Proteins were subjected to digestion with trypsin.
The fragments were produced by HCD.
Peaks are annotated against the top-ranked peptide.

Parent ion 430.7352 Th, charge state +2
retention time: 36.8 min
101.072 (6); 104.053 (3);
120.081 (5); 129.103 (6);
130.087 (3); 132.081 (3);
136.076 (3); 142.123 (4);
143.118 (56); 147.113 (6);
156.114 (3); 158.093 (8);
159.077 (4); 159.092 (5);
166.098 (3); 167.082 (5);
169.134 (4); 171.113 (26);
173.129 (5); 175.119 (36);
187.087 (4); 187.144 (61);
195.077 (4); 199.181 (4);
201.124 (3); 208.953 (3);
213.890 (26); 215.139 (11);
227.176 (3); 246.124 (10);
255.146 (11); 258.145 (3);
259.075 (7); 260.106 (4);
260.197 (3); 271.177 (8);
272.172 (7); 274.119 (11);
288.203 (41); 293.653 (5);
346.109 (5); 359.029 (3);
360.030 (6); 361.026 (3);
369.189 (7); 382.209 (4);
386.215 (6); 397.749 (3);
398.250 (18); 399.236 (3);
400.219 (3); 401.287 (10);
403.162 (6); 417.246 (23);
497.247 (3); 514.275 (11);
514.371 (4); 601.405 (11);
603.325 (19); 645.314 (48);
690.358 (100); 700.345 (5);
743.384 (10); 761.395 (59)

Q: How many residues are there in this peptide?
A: 7 residues long.

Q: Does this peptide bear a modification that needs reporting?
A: No, none.

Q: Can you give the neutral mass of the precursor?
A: It comes to 859.456 Da, via (m/z − 1.00728) × 2.

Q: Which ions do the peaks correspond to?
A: y1 at 175.12 | y2 at 288.20 | y3 at 417.25 | y4 at 603.33 | y5 at 690.36 | y6 at 761.40 | b2 at 171.11 | b3 at 258.15 | y1-NH3 at 158.09 | y2-NH3 at 271.18 | y3-H2O at 399.24 | y3-NH3 at 400.22 | y4-NH3++ at 293.65 | y6-H2O at 743.38 | a2 at 143.12 | internal-AS at 159.08 | internal-SW-CO at 246.12 | internal-SW at 274.12 | internal-SWE at 403.16 | immonium W at 159.09

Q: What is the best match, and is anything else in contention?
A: VASWELR
Chance of being right: 99%

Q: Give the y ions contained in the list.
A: y1, y2, y3, y4, y5 and y6.

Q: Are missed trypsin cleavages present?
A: None were missed.

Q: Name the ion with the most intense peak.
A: The peak at m/z 690.358 is the ion y5, which here means the last 5 residues (SWELR), charge 1+.

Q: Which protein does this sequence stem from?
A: SWI/SNF-related matrix-associated actin-dependent regulator of chromatin subfamily D member 1 (SMARCD1, Q96GM5, Homo sapiens), residues 204 to 210; it is shared, with other genes numbering 3.